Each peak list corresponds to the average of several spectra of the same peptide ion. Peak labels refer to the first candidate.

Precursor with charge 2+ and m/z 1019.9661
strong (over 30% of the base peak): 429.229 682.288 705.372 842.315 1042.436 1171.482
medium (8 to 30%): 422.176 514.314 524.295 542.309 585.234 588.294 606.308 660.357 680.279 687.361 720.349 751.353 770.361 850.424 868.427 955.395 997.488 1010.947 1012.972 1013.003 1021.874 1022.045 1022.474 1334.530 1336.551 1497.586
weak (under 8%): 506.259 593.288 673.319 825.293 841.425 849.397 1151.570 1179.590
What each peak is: [(422.176, "y_3 +C[Carbamidomethyl]SR"), (585.234, "y_4 +Y"), (682.288, "y_5 +P"), (842.315, "y_6 +C[Carbamidomethyl]"), (955.395, "y_7 +L"), (1042.436, "y_8 +S"), (1171.482, "y_9 +E"), (1334.530, "y_10 +Y"), (1497.586, "y_11 +Y"), (429.229, "b_4"), (542.309, "b_5 +L"), (705.372, "b_6 +Y"), (868.427, "b_7 +Y"), (997.488, "b_8 +E"), (825.293, "y_6-NH3"), (524.295, "b_5-H2O"), (687.361, "b_6-H2O"), (850.424, "b_7-H2O"), (1179.590, "b_10-H2O"), (514.314, "a_5"), (1010.947, "precursor-H2O++")]
Candidate sequences:
* VSLELYYESLC[Carbamidomethyl]PYC[Carbamidomethyl]SR (99%)
Modifications: carbamidomethylation on C11 and carbamidomethylation on C14 | Chemical formula: C90H135N21O29S2 | Calculated mass: 2037.9176 Da | Residues whose order the peaks leave open: V1-E4, C14-R16

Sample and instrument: The sample originates from Zea mays. Precursor fragmentation: CID.